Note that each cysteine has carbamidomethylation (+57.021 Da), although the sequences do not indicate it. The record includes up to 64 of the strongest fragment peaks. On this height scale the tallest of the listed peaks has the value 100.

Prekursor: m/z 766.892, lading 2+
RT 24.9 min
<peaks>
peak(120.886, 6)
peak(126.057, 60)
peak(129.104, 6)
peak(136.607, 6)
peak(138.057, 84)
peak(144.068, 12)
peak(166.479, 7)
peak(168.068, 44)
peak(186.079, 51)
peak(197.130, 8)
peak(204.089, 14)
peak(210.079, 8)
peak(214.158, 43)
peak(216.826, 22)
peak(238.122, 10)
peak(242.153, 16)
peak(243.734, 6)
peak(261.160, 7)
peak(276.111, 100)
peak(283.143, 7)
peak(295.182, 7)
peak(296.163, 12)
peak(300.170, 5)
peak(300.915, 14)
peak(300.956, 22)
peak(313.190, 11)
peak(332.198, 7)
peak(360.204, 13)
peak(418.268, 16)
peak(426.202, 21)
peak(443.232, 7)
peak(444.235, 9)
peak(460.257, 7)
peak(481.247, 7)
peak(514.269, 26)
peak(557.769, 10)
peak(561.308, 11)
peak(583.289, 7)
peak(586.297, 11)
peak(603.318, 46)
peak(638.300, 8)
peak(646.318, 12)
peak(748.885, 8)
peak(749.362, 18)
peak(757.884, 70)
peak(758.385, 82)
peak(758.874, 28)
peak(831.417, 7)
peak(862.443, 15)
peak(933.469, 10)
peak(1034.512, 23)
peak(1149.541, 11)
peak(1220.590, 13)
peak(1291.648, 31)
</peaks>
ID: QIAADTATAEGDKNK - almost certain, 99%
Molecular formula: C62H105N19O26
Calculated mass: 1531.7478 Da
Share of listed intensity explained: 35%
Protein: Peptidoglycan DD-metalloendopeptidase family protein (RAK27_03145, A0AAW9JQR9)
Organism: Carnobacterium maltaromaticum
Matched peaks: 758.385 is precursor-17^2, 757.884 is precursor-18^2, 214.158 is a2, 1291.648 is y13, 1034.512 is y10, 242.153 is b2, 862.443 is y8, 1220.590 is y12, 296.163 is b3-17, 646.318 is y13^2, 1149.541 is y11, 561.308 is y5, 313.190 is b3, 933.469 is y9, 481.247 is b5-18, 295.182 is b3-18, 583.289 is b6-17, 261.160 is y2, 129.104 is y1-18

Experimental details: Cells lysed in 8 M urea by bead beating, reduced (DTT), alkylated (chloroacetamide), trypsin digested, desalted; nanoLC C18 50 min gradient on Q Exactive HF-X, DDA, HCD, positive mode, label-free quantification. Sample conditions: material: bacterial cells; medium: meat simulation medium; time: exponential growth phase. The digesting enzyme was trypsin. Run on Q Exactive HF-X, fragmented with HCD.